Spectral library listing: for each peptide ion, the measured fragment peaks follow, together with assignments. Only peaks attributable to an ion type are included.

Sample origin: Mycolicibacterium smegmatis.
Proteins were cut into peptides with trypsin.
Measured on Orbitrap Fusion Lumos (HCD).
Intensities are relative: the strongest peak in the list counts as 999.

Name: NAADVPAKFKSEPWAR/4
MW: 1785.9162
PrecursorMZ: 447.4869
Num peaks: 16
158.092 255 a2
246.155 265 y2
265.146 358 y4²⁺
297.191 115 internal-PAK
439.573 651 y11³⁺
510.763 69 y8²⁺
529.285 562 y4
574.811 194 y9²⁺
610.329 178 y10²⁺
658.855 999 y11²⁺
708.390 73 y12²⁺
745.359 317 y6
765.904 84 y13²⁺
766.406 88 y13²⁺ isotope
873.452 153 y7
1020.519 172 y8
Chance of being right: 99%